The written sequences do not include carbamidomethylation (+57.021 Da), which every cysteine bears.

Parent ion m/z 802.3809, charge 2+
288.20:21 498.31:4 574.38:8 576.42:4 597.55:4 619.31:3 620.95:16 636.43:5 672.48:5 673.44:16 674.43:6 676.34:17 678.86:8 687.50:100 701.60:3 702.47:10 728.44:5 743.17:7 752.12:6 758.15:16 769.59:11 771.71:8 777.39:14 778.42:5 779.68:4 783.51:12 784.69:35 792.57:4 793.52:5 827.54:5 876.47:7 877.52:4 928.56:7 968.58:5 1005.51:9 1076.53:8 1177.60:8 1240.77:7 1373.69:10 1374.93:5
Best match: MVPVTAEVTGEDAER 0.99
Monoisotopic mass: 1602.7559 Da
Precursor error: -5.4 ppm
Backbone bonds with an ion: 8 of 14
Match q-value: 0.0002
Residues whose order the peaks leave open: M1-V2, P3-V4, E11-R15
Ion assignments:
  619.31 y5+
  676.34 y6+
  687.50 y13++
  728.44 b7+
  777.39 y7+
  778.42 y7+ M+1
  793.52 precursor-H2O++
  827.54 b8+
  876.47 y8+
  877.52 y8+ M+1
  928.56 b9+
  1005.51 y9+
  1076.53 y10+
  1177.60 y11+
  1373.69 y13+

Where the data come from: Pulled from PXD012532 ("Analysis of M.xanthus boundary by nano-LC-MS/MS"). Sample from Myxococcus xanthus DK 1622. Sample details: strain: DK1622; material: colony cells from interaction zone; medium: CTT agar (1.5%); pairing: wild type with wild type (non-boundary); genotype: wild type. Digestion of the proteins employed trypsin. Setup: LTQ Orbitrap Velos, CID. MS2 resolution: low (0.5 m/z tolerance).